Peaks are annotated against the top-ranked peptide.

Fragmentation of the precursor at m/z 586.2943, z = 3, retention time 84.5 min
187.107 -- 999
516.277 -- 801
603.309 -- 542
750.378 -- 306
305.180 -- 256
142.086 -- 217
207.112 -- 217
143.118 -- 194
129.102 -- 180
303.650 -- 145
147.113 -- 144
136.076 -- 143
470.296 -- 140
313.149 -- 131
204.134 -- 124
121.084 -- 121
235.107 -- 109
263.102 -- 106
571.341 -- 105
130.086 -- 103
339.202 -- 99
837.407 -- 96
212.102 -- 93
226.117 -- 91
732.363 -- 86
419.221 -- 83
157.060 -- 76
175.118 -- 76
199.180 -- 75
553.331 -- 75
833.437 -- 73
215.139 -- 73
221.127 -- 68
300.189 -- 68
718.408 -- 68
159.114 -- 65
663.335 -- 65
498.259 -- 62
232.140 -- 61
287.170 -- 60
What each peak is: 129.102 = y1-H2O, 130.086 = y1-NH3, 143.118 = a2, 147.113 = y1, 187.107 = y2-NH3, 204.134 = y2, 207.112 = internal-SF-CO, 212.102 = internal-PN, 215.139 = internal-LT, 235.107 = internal-SF, 263.102 = internal-FD, 287.170 = y3-H2O, 300.189 = internal-LK(+58.01), 305.180 = y3, 313.149 = internal-PNT, 339.202 = b3-H2O, 419.221 = y4, 470.296 = b4, 498.259 = y5-H2O, 516.277 = y5, 553.331 = b5-H2O, 571.341 = b5, 603.309 = y6, 718.408 = b6, 732.363 = y7-H2O, 750.378 = y7, 833.437 = b7, 837.407 = y8
Best hit: GLK(+58.01)LTFDSSFSPNTGK
Chance of being right: 0.70

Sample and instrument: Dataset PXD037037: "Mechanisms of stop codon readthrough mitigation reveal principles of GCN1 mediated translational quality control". Species listed for the study: Caenorhabditis elegans and Homo sapiens. Protein cleavage by trypsin. Fragment spectra were generated by HCD and measured on Q Exactive HF.